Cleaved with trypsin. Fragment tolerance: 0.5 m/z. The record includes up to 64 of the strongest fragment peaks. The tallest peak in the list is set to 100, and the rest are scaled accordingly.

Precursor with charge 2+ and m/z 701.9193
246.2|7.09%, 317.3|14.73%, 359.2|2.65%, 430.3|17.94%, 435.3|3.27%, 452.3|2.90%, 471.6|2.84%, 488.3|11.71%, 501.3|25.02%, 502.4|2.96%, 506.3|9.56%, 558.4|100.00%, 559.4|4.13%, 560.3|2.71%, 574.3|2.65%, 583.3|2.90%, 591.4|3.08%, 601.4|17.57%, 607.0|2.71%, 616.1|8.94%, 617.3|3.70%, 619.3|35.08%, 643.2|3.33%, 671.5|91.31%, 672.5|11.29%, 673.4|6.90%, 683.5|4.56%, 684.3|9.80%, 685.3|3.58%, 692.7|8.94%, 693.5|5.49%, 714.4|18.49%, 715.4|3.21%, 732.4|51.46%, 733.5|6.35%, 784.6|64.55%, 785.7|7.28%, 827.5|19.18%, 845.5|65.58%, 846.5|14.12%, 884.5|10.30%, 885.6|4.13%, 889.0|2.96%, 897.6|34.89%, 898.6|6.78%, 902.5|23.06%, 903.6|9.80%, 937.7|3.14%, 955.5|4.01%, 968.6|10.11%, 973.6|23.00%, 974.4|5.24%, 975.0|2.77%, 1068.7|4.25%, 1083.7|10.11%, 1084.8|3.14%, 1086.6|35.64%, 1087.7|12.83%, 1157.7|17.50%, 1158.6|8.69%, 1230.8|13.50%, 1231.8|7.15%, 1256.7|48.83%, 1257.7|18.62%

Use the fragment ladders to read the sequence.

The precursor is at m/z 701.9193, its charge is 2+, and its neutral mass is 1401.824 Da.

From the C-terminus, the y series, with water plus one proton (19.018) as its origin:
y2 246.2: +227.2 = perhaps A + R, or K/Q + V, or L/I + N (order unknown)
y3 317.3: +71.1 = A
y4 430.3: +113.0 = L/I
y5 501.3: +71.0 = A
y6 558.4: +57.1 = G
y7 671.5: +113.1 = L/I
y8 784.6: +113.1 = L/I
y9 897.6: +113.0 = L/I
y10 968.6: +71.0 = A
y11 1083.7: +115.1 = D
y12 1230.8: +147.1 = F
MH+ - last y ion: 172.0 = perhaps A + T, or D + G (order unknown)

b ions: N-terminus first, starting mass one proton (1.007):
b ion 435.3: +434.3 = a stretch that the mass alone does not identify
b ion 506.3: +71.0 = A
b ion 619.3: +113.0 = L/I
b ion 732.4: +113.1 = L/I
b ion 845.5: +113.1 = L/I
b ion 902.5: +57.0 = G
b ion 973.6: +71.1 = A
b ion 1086.6: +113.0 = L/I
b ion 1157.7: +71.1 = A
b ion 1256.7: +99.0 = V
Beyond the last b ion, up to the whole peptide (MH+, less water): 128.1 = K/Q

That gives [172.0]FDALLLGALAV(K/Q); these steps do not settle the rest. Mass does not tell L from I, so L stands for either.

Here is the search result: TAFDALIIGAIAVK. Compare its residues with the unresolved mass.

The gap of 172.0 is TA, calculated 172.085.
Its calculated mass is 1401.823 Da, and the precursor gives 1401.824.

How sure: 99%
Ion assignments:
y2 246.2
y3 317.3
y4 430.3
b4 435.3
b5-18 488.3
y5 501.3
y5+i 502.4
b5 506.3
y6 558.4
y6+i 559.4
a6 591.4
b6-18 601.4
y12^2 616.1
b6 619.3
y7 671.5
y7+i 672.5
b7-18 714.4
b7-18+i 715.4
b7 732.4
b7+i 733.5
y8 784.6
y8+i 785.7
b8-18 827.5
b8 845.5
b8+i 846.5
b9-18 884.5
b9-18+i 885.6
y9 897.6
y9+i 898.6
b9 902.5
b9+i 903.6
b10-18 955.5
y10 968.6
b10 973.6
b11-18 1068.7
y11 1083.7
y11+i 1084.8
b11 1086.6
b11+i 1087.7
b12 1157.7
b12+i 1158.6
y12 1230.8
y12+i 1231.8
b13 1256.7
b13+i 1257.7